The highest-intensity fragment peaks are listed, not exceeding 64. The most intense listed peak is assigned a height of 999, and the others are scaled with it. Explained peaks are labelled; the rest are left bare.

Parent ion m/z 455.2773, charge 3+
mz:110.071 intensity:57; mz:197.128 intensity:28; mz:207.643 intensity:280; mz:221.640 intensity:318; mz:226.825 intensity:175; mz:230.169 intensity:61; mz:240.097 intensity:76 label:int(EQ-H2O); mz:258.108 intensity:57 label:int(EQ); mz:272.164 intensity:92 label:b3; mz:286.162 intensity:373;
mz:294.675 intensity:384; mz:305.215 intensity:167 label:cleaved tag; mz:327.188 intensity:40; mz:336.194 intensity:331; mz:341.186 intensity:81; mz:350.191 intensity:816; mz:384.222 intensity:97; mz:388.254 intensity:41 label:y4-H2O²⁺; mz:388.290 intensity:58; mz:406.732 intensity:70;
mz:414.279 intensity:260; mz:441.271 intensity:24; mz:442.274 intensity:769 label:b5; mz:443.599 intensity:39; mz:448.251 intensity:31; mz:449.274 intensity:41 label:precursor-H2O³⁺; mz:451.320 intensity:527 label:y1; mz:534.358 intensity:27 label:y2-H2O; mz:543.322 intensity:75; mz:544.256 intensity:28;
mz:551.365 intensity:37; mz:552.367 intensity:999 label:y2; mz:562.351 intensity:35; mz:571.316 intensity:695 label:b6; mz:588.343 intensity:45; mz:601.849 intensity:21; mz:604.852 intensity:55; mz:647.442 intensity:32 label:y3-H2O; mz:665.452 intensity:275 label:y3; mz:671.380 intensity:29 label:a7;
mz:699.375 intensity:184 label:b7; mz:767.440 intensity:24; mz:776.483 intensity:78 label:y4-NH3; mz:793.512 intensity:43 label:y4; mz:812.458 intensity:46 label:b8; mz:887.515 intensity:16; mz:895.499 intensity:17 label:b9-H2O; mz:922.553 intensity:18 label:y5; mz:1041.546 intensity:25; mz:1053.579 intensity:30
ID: TVAGLEQLTK[TMTpro] (weak, 50%); else TVAGLEQTLK[TMTpro] (very weak, 20%); else none of these (very weak, 30%)
Two adjacent residues could be the other way round.
Measured neutral mass: 1362.810 Da

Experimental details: Proteins were cut into peptides with trypsin. What were the spectra measured on? Orbitrap Fusion Lumos.